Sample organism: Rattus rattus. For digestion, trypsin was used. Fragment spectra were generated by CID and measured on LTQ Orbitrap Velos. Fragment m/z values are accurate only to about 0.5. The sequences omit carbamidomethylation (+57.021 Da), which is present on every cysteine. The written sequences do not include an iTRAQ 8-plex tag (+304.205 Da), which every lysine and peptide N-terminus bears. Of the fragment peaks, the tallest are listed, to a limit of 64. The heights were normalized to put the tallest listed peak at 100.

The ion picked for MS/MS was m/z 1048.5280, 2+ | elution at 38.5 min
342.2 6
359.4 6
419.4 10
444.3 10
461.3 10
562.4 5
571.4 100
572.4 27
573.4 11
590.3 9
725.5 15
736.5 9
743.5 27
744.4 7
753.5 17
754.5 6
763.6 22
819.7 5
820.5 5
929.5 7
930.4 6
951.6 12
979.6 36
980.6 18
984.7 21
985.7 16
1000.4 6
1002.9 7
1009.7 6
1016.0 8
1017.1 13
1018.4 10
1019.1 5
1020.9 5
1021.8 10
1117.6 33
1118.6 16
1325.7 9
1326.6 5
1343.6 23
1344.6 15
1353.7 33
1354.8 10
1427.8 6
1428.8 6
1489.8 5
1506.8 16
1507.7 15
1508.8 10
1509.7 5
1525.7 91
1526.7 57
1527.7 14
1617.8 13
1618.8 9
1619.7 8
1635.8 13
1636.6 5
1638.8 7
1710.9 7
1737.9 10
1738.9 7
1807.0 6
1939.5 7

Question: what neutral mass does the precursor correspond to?
That works out to 2095.041 Da: (m/z − 1.00728) × 2.

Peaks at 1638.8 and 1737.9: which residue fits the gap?
Delta = 99.1; match: valine (V) (residue mass 99.1).

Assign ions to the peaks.
359.4 y3 | 571.4 y5 | 743.5 y7 | 929.5 y9 | 1117.6 y11 | 1343.6 y13 | 1506.8 y14 | 1635.8 y15 | 461.3 b1 | 590.3 b2 | 753.5 b3 | 979.6 b5 | 1353.7 b9 | 1525.7 b11 | 763.6 b11++ | 1638.8 b12 | 1737.9 b13 | 342.2 y3-NH3 | 1489.8 y14-NH3 | 1617.8 y15-H2O | 736.5 b3-NH3 | 1807.0 b14-H2O | 562.4 a2 | 951.6 a5 | 725.5 a3 or y7-H2O | 1325.7 y13-H2O or a9 | 744.4 y7 isotope | 754.5 b3 isotope | 980.6 b5 isotope | 1118.6 y11 isotope | 1344.6 y13 isotope | 1354.8 b9 isotope | 1526.7 b11 isotope | 1636.6 y15 isotope | 1738.9 b13 isotope

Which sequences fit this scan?
REYPESTGEGDLVSPR
Match confidence: very high, 99%
Could also be: -

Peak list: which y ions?
y3, y5, y7, y9, y11, y13, y14 and y15.